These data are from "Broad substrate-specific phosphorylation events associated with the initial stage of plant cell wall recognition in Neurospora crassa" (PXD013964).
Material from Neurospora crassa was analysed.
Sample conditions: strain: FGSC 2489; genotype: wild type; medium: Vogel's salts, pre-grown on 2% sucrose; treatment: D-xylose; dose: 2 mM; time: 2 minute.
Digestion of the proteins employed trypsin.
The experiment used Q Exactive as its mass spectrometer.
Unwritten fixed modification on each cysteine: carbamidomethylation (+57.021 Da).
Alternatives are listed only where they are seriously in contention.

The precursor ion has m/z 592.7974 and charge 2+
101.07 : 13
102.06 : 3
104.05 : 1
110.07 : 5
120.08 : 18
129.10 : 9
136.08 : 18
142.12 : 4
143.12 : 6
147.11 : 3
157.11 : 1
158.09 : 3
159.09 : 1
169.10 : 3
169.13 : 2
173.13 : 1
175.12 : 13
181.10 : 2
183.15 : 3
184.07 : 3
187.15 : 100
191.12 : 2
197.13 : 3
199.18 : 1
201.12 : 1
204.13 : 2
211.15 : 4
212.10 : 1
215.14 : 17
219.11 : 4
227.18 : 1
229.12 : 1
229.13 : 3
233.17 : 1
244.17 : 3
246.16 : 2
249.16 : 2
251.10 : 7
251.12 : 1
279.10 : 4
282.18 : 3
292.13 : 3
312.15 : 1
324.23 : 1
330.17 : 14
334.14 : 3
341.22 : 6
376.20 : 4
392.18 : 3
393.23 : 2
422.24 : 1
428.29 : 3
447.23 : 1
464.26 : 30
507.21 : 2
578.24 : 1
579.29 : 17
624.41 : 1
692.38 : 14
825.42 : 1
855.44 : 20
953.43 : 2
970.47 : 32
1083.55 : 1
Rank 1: TLDYLDAFAR - high, 90%
Molecular formula: C54H81N13O17
Theoretical neutral mass: 1183.5873 Da
Intensity explained: 78%
Bonds covered: 9 of 9
Observed mass: 1183.580 Da
Residues whose order the peaks leave open: none
Fragment ions:
101.07 : 13 ?
102.06 : 3 ?
104.05 : 1 ?
110.07 : 5 ?
120.08 : 18 immonium F
129.10 : 9 ?
136.08 : 18 immonium Y
142.12 : 4 ?
143.12 : 6 ?
147.11 : 3 ?
157.11 : 1 y1-H2O
158.09 : 3 y1-NH3
159.09 : 1 ?
169.10 : 3 ?
169.13 : 2 ?
173.13 : 1 ?
175.12 : 13 y1
181.10 : 2 ?
183.15 : 3 ?
184.07 : 3 ?
187.15 : 100 a2
191.12 : 2 int AF-CO
197.13 : 3 b2-H2O
199.18 : 1 ?
201.12 : 1 int LD-CO
204.13 : 2 ?
211.15 : 4 ?
212.10 : 1 ?
215.14 : 17 b2
219.11 : 4 int AF
227.18 : 1 ?
229.12 : 1 int LD
229.13 : 3 y2-NH3
233.17 : 1 ?
244.17 : 3 ?
246.16 : 2 y2
249.16 : 2 ?
251.10 : 7 int DY-CO
251.12 : 1 ?
279.10 : 4 int DY
282.18 : 3 ?
292.13 : 3 ?
312.15 : 1 b3-H2O
324.23 : 1 ?
330.17 : 14 b3
334.14 : 3 int DAF
341.22 : 6 ?
376.20 : 4 y3-NH3
392.18 : 3 int LDY
393.23 : 2 y3
422.24 : 1 ?
428.29 : 3 ?
447.23 : 1 y4-NH3
464.26 : 30 y4
507.21 : 2 int DYLD
578.24 : 1 ?
579.29 : 17 y5
624.41 : 1 ?
692.38 : 14 y6
825.42 : 1 ?
855.44 : 20 y7
953.43 : 2 y8-NH3
970.47 : 32 y8
1083.55 : 1 y9